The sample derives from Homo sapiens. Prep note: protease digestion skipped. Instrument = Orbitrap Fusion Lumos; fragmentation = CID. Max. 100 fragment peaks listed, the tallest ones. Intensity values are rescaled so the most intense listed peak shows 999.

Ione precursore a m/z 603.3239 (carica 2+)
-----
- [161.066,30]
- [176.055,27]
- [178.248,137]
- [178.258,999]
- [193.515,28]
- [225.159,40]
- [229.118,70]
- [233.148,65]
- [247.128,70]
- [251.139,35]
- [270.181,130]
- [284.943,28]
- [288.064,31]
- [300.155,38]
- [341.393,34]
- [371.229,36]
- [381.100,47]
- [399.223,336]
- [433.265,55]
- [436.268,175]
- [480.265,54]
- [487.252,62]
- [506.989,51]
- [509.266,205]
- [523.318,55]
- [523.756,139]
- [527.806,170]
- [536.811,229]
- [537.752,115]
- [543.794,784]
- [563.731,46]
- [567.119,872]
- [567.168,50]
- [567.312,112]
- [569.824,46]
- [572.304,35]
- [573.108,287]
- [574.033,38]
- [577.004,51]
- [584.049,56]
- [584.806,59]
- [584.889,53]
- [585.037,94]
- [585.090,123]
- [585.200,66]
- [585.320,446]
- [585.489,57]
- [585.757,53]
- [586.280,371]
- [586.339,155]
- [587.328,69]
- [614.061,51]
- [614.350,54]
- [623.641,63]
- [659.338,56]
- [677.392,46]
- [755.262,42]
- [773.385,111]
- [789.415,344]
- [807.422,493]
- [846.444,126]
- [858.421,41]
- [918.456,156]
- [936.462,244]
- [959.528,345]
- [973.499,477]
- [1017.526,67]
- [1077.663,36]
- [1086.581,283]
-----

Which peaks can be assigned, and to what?
233.15 y2; 433.27 y4; 807.42 y7; 936.46 y8; 270.18 b3; 399.22 b4; 659.34 b6; 773.39 b7; 973.50 b9; 1086.58 b10; 789.42 y7-H2O; 918.46 y8-H2O; 1017.53 y9-H2O; 371.23 a4

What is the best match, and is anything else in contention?
AVVEPYNSILT (very strong, 99%)

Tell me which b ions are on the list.
b3, b4, b6, b7, b9 and b10.

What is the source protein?
Tubulin alpha-1A chain (TUBA1A, Q71U36), residues 180 to 190 (shared; other genes: 6).

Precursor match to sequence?
That is an error of -0.6 ppm, since the calculated m/z is 603.3243.

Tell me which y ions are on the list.
y2, y4, y7 and y8.